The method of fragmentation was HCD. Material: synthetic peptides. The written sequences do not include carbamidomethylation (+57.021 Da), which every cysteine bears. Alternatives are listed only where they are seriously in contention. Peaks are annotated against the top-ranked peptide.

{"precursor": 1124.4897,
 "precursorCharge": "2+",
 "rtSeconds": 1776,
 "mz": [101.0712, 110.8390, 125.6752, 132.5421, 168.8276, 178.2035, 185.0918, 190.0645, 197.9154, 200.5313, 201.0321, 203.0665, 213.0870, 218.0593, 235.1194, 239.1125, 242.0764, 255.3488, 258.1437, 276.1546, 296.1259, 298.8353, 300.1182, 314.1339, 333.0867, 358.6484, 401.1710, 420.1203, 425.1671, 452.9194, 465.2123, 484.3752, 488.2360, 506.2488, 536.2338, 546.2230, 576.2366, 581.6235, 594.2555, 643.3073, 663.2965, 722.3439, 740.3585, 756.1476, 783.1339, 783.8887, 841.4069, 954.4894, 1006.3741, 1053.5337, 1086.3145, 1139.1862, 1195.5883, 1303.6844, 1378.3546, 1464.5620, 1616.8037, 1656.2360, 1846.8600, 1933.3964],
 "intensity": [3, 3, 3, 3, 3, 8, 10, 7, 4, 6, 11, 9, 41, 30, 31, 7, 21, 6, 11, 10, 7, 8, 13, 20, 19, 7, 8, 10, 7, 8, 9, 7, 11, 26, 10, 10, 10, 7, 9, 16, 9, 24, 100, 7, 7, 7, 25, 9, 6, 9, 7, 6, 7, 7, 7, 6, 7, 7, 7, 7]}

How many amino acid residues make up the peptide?
Its length is 20 residues.

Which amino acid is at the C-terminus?
K = lysine.

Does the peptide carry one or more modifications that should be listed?
No, none.

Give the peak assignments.
internal-SP (185.0918); a2 (190.0645); internal-DS (203.0665); internal-PD (213.0870); b2 (218.0593); internal-PH (235.1194); internal-HT (239.1125); y2-H2O (258.1437); y2 (276.1546); internal-PDT-H2O (296.1259); internal-DSP (300.1182); internal-PDT (314.1339); b3 (333.0867); b4 (420.1203); internal-PDPD (425.1671); internal-PHTE (465.2123); y4-H2O (488.2360); y4 (506.2488); internal-PHTEE (594.2555); y5 (643.3073); internal-PDTSYV (663.2965); y6-H2O (722.3439); y6 (740.3585); y7 (841.4069); y8 (954.4894); y14 (1616.8037)

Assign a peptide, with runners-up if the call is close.
#1 GCDSPDPDTSYVLTPHTEEK | confident